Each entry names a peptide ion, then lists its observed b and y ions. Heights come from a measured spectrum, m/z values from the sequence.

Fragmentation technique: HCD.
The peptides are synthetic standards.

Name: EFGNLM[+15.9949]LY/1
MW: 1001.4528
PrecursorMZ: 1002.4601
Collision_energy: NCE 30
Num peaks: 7
277.118 22 b2
295.165 19 y2
442.201 100 y3
448.183 44 b4
561.267 67 b5
708.302 67 b6
821.386 22 b7

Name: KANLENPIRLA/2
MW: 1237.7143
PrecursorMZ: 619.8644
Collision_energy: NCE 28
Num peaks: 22
200.139 33 b2
203.139 6 y2
314.182 13 b3
342.214 4 y6^2
359.240 23 y3
427.266 20 b4
472.324 5 y4
518.799 68 b9^2
520.298 2 y9^2
555.817 2 y10^2
556.309 29 b5
569.377 100 y5
575.341 41 b10^2
670.352 24 b6
683.420 93 y6
767.405 2 b7
812.462 97 y7
880.489 9 b8
925.547 39 y8
1036.590 1 b9
1039.589 91 y9
1110.627 90 y10

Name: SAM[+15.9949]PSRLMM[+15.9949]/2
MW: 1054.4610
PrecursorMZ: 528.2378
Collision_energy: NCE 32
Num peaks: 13
159.076 10 b2
166.053 14 y1
297.094 4 y2
306.112 8 b3
375.685 5 y6^2
449.203 9 y7^2
566.279 2 y4
646.298 2 b6
653.311 5 y5
750.364 100 y6
759.382 2 b7
890.422 3 b8
897.399 6 y7

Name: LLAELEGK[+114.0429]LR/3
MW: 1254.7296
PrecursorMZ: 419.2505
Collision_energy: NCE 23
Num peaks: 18
175.119 5 y1
227.175 28 b2
265.674 2 y3^2
288.203 7 y2
294.185 7 y4^2
298.213 3 b3
358.706 3 y5^2
415.248 27 y6^2
427.255 9 b4
479.769 8 y7^2
515.288 100 y8^2
530.341 5 y3
540.339 5 b5
571.830 36 y9^2
587.362 39 y4
716.405 25 y5
829.489 19 y6
958.532 3 y7

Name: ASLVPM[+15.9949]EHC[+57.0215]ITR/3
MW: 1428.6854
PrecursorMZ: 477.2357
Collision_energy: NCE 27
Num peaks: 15
159.076 5 b2
175.119 1 y1
272.160 4 b3
371.229 1 b4
481.713 3 y7^2
521.228 3 b9^2
530.239 100 y8^2
549.281 2 y4
579.773 16 y9^2
636.315 3 y10^2
679.831 2 y11^2
686.340 3 y5
815.383 4 y6
962.418 1 y7
1059.471 4 y8

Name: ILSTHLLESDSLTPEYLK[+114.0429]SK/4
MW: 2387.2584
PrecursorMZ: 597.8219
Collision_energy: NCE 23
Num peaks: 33
147.113 2 y1
227.175 15 b2
234.145 5 y2
314.207 1 b3
376.719 3 y5^2
476.283 9 y3
489.766 100 y7^2
540.290 14 y8^2
552.314 3 b5
555.295 4 b10^2
575.296 2 y14^3
589.367 7 y4
598.812 24 b11^2
655.354 5 b12^2
665.398 3 b6
697.862 2 y11^2
705.877 15 b13^2
721.371 26 y18^3
741.378 3 y12^2
752.430 14 y5
759.065 10 y19^3
778.482 2 b7
805.899 2 y13^2
818.925 4 b15^2
862.441 3 y14^2
881.473 6 y6
900.457 2 b16^2
907.525 3 b8
978.525 54 y7
1079.573 4 y8
1109.584 3 b10
1196.616 8 b11
1309.700 2 b12

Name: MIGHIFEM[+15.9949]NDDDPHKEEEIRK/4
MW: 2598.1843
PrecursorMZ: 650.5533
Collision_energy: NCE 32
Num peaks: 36
147.113 6 y1
245.132 6 b2
303.214 1 y2
389.216 2 y9^3
414.707 3 b7^2
416.298 8 y3
439.212 9 b4
466.264 4 y7^2
488.225 3 b8^2
504.243 1 y12^3
534.793 15 y8^2
542.257 2 y13^3
545.341 3 y4
552.296 9 b5
583.320 100 y9^2
591.269 1 y14^3
602.760 1 b10^2
640.833 5 y10^2
660.273 2 b11^2
698.347 11 y11^2
699.365 10 b6
755.860 11 y12^2
766.687 2 y18^3
785.694 8 y19^3
803.426 16 y6
812.882 14 y13^2
818.367 3 b20^3
823.389 5 y20^3
828.407 10 b7
886.399 4 y14^2
931.521 14 y7
950.921 3 y15^2
975.443 3 b8
1024.455 6 y16^2
1080.997 3 y17^2
1165.632 5 y9

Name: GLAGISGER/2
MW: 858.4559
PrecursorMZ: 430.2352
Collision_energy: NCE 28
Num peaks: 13
171.113 49 b2
175.119 8 y1
242.150 15 b3
281.153 5 y5^2
299.171 13 b4
304.162 2 y2
345.182 4 y7^2
361.183 12 y3
412.255 2 b5
448.215 66 y4
561.299 17 y5
618.321 75 y6
689.358 100 y7

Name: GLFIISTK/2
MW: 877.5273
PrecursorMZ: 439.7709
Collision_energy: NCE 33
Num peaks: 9
147.113 29 y1
171.113 24 b2
248.160 33 y2
318.181 16 b3
335.193 84 y3
354.718 2 y6^2
448.277 100 y4
561.361 62 y5
708.429 75 y6

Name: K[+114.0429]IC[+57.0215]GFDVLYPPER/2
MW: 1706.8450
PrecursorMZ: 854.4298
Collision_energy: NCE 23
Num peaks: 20
175.119 2 y1
356.229 13 b2
401.214 3 y3
498.267 100 y4
516.260 6 b3
573.281 1 b4
661.330 13 y5
720.350 6 b5
774.414 8 y6
835.377 4 b6
873.483 4 y7
934.445 5 b7
988.510 6 y8
1047.529 12 b8
1135.578 2 y9
1192.600 14 y10
1210.593 80 b9
1352.630 25 y11
1465.714 2 y12
1533.741 2 b12

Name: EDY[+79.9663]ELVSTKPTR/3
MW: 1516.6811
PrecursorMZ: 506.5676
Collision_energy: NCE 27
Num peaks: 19
175.119 8 y1
187.113 3 y3^2
245.077 4 b2
251.161 7 y4^2
301.685 9 y5^2
345.201 100 y6^2
373.219 60 y3
394.735 54 y7^2
451.277 49 y8^2
488.106 6 b3
501.314 16 y4
515.798 23 y9^2
602.362 15 y5
617.149 5 b4
637.313 39 y10^2
689.394 46 y6
694.826 16 y11^2
730.233 4 b5
788.462 8 y7

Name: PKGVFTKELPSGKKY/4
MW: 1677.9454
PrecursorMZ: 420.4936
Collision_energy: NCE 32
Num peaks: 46
182.081 23 y1
226.155 34 b2
248.150 10 y4^2
265.160 3 b5^2
283.176 9 b3
291.666 1 y5^2
296.504 2 b8^3
310.176 62 y2
315.684 2 b6^2
334.199 4 b9^3
340.192 100 y6^2
350.538 2 y9^3
366.550 2 b10^3
379.732 11 b7^2
382.245 19 b4
384.220 10 y10^3
396.734 14 y7^2
433.243 12 y11^3
438.271 29 y3
444.253 38 b8^2
457.266 2 b13^3
461.256 8 y8^2
466.266 4 y12^3
485.273 17 y13^3
495.293 39 y4
499.964 8 b14^3
500.795 89 b9^2
525.303 23 y9^2
527.971 34 y14^3
529.313 14 b5
549.321 2 b10^2
575.827 18 y10^2
582.325 61 y5
621.348 1 b12^2
630.361 12 b6
649.361 29 y11^2
679.377 81 y6
698.895 2 y12^2
727.406 8 y13^2
758.456 10 b7
791.454 2 y14^2
792.461 11 y7
887.499 6 b8
921.504 9 y8
1000.583 1 b9
1049.599 2 y9

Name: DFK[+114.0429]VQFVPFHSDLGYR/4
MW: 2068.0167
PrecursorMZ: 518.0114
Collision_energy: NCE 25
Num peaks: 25
263.103 3 b2
302.658 2 b4^2
364.514 5 y9^3
366.687 3 b5^2
395.204 1 y3
397.537 1 y10^3
424.206 11 y7^2
440.222 3 b6^2
489.246 1 y12^3
497.741 4 y8^2
505.241 10 b3
508.288 3 y4
546.267 100 y9^2
595.801 13 y10^2
602.981 8 y14^3
604.309 6 b4
623.315 1 y5
669.336 15 y11^2
710.347 5 y6
732.367 5 b5
733.365 6 y12^2
847.406 5 y7
879.436 10 b6
994.474 1 y8
1091.527 3 y9